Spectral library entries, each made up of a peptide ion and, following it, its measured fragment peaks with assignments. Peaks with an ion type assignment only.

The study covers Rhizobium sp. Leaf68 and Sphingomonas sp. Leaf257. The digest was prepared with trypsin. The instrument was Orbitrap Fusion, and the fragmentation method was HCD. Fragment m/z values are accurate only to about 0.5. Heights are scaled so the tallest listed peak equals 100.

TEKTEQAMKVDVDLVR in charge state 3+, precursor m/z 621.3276
pic 175.1 / 14.38 = y1;
pic 203.1 / 33.88 = a2;
pic 231.1 / 18.25 = b2;
pic 387.3 / 23.36 = y3;
pic 394.8 / 5.34 = b7^2;
pic 460.3 / 9.02 = b4 or b8^2;
pic 472.4 / 14.26 = y8^2;
pic 502.3 / 16.11 = y4;
pic 537.7 / 5.73 = y9^2;
pic 544.8 / 46.88 = y14^3;
pic 573.6 / 18.06 = y10^2;
pic 601.5 / 36.71 = y5;
pic 602.5 / 8.99 = y5 M+1;
pic 615.3 / 21.95 = precursor-H2O^3;
pic 631.5 / 4.95 = b11^2;
pic 637.4 / 14.15 = y11^2;
pic 689.4 / 8.27 = a6;
pic 693.0 / 10.50 = y12-H2O^2;
pic 702.1 / 22.89 = y12^2;
pic 716.4 / 63.32 = y6;
pic 743.4 / 6.83 = y13-H2O^2;
pic 752.6 / 94.56 = y13^2;
pic 788.3 / 14.65 = b7;
pic 815.5 / 48.65 = y7;
pic 816.5 / 100.00 = y14^2;
pic 881.1 / 5.79 = y15^2;
pic 901.4 / 6.48 = b8-H2O;
pic 919.4 / 15.49 = b8;
pic 943.6 / 19.08 = y8;
pic 1074.6 / 7.97 = y9
How sure: 0.99

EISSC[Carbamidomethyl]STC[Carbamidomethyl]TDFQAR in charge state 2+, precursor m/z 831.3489
pic 175.1 / 65.84 = y1;
pic 215.1 / 100.00 = a2;
pic 225.2 / 21.43 = b2-H2O;
pic 243.3 / 45.92 = b2;
pic 246.1 / 33.69 = y2;
pic 312.1 / 38.85 = b3-H2O;
pic 374.2 / 29.69 = y3;
pic 521.4 / 60.81 = y4;
pic 636.3 / 73.13 = y5;
pic 737.4 / 76.71 = y6;
pic 738.3 / 30.11 = y6 M+1;
pic 822.4 / 20.82 = precursor-H2O^2;
pic 897.4 / 82.58 = y7;
pic 898.4 / 35.76 = y7 M+1;
pic 998.4 / 50.09 = y8;
pic 999.3 / 19.95 = y8 M+1;
pic 1085.5 / 75.05 = y9;
pic 1086.6 / 21.73 = y9 M+1
How sure: 0.99

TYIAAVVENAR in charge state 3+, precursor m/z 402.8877
pic 136.1 / 17.07 = Y immonium;
pic 175.2 / 39.62 = y1;
pic 237.1 / 36.30 = a2;
pic 246.2 / 19.86 = y2;
pic 265.2 / 26.83 = b2;
pic 343.2 / 23.07 = y3-NH3;
pic 360.2 / 52.05 = y3;
pic 361.1 / 17.16 = y3 M+1;
pic 378.2 / 14.27 = b3;
pic 449.3 / 12.25 = b4;
pic 489.2 / 100.00 = y4;
pic 490.2 / 18.08 = y4 M+1;
pic 520.3 / 11.66 = b5;
pic 588.4 / 54.39 = y5;
pic 589.4 / 12.84 = y5 M+1
How sure: 0.99

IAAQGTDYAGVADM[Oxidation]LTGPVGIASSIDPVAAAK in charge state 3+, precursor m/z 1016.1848
pic 129.1 / 19.86 = y1-H2O;
pic 147.1 / 26.12 = y1;
pic 185.2 / 23.10 = b2;
pic 200.2 / 16.44 = y2-H2O;
pic 218.1 / 30.83 = y2;
pic 289.2 / 28.47 = y3;
pic 360.2 / 36.96 = y4;
pic 384.2 / 19.34 = b4;
pic 424.3 / 18.18 = b5-NH3;
pic 524.3 / 26.88 = b6-H2O;
pic 556.3 / 100.00 = y6;
pic 557.3 / 26.93 = y6 M+1;
pic 671.4 / 75.20 = y7;
pic 672.4 / 29.15 = y7 M+1;
pic 698.5 / 44.31 = y15^2;
pic 727.0 / 28.25 = y16^2;
pic 784.5 / 49.83 = y8;
pic 785.5 / 20.31 = y8 M+1;
pic 817.5 / 16.63 = b17-H2O^2;
pic 820.4 / 17.13 = b8;
pic 871.5 / 48.07 = y9;
pic 872.4 / 17.29 = y9 M+1;
pic 873.3 / 21.31 = b9-H2O;
pic 891.5 / 21.31 = b9;
pic 948.5 / 15.52 = b10;
pic 958.6 / 85.79 = y10;
pic 959.4 / 39.11 = y10 M+1;
pic 1029.6 / 86.18 = y11;
pic 1030.7 / 44.09 = y11 M+1;
pic 1047.5 / 30.13 = b11;
pic 1048.4 / 15.08 = b11 M+1;
pic 1199.7 / 17.88 = y13
How sure: 0.99

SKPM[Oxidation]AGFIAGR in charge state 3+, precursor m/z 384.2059
pic 120.1 / 53.76 = F immonium;
pic 158.0 / 17.15 = y1-NH3;
pic 175.1 / 36.87 = y1;
pic 215.1 / 14.44 = y2-NH3;
pic 232.2 / 21.41 = y2;
pic 266.1 / 3.34 = b5^2;
pic 303.2 / 100.00 = y3;
pic 399.3 / 3.70 = y4-NH3;
pic 416.3 / 43.12 = y4;
pic 417.3 / 6.06 = y4 M+1;
pic 563.4 / 14.05 = y5;
pic 588.3 / 5.96 = b6;
pic 620.4 / 6.39 = y6;
pic 691.4 / 5.63 = y7;
pic 735.3 / 3.63 = b7
How sure: 0.99